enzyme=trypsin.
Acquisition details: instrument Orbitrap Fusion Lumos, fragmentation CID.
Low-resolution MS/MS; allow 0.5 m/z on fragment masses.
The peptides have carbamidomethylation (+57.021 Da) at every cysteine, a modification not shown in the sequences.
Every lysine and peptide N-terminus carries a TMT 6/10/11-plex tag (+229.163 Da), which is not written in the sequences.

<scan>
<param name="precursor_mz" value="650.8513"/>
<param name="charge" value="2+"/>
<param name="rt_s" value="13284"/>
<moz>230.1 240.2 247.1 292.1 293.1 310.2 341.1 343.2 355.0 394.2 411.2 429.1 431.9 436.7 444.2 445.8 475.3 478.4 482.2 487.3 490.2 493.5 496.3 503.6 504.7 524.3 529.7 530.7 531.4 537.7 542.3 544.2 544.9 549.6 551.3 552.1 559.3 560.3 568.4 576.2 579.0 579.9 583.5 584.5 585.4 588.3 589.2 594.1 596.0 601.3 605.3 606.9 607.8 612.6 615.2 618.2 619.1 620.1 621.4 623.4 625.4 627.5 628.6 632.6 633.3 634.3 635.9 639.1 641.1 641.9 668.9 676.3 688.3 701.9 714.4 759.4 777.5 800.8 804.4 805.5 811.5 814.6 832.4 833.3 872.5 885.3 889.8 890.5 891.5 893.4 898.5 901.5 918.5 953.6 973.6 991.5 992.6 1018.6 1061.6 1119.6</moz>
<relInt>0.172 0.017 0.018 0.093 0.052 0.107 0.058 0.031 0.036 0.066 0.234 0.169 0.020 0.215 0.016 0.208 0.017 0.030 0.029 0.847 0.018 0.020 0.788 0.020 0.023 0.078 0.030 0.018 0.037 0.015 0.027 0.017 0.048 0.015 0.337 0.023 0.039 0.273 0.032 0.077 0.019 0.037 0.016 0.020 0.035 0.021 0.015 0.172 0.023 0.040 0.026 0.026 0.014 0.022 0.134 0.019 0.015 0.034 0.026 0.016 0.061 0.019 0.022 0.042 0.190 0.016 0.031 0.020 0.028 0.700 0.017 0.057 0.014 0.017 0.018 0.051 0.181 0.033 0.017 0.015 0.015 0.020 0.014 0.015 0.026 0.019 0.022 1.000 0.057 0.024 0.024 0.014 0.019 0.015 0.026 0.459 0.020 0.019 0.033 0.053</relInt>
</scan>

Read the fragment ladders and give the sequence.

The neutral mass is 1299.688 Da for the 2+ precursor at m/z 650.8513.

Stepping through the y ions from the C-terminus, beginning from water plus a proton (19.018):
y2 310.2: +291.2 = tentatively C(+57.02) + M, or Q + Y, order unknown
y3 411.2: +101.0 = T
y4 524.3: +113.1 = L/I
y5 625.4: +101.1 = T
Between the last y ion and the whole peptide (MH+): 675.3 = unidentified residues

The b-ion series, read from the N-terminus, with a start of 1.007 (one proton):
b1 343.2: +342.2 = L/I with the terminal +229.16
b3 605.3: +262.1 = tentatively D + F, or D + M(+15.99), or M + M, or V + Y, order unknown
b4 676.3: +71.0 = A
b5 777.5: +101.2 = T
b6 890.5: +113.0 = L/I
b7 991.5: +101.0 = T
b8 1119.6: +128.1 = Q
Subtract the last b ion from the whole peptide (MH+, less water): 163.1 = Y

From these steps alone: L[262.1]ATLTQY. Any L could be I.

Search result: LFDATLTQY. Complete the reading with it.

262.1 Da is FD, whose residues add up to 262.095.
Whole peptide: calculated 1299.691 Da, measured 1299.688.

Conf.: very high, 99%
Marked peaks: 890.5 b6; 641.9 precursor-H2O 2+; 991.5 b7; 411.2 y3; 777.5 b5; 310.2 y2; 292.1 y2-H2O; 524.3 y4; 394.2 y3-NH3; 625.4 y5; 676.3 b4; 891.5 b6 iso1; 1119.6 b8; 759.4 b5-H2O; 343.2 b1; 872.5 b6-H2O; 973.6 b7-H2O; 605.3 b3; 992.6 b7 iso1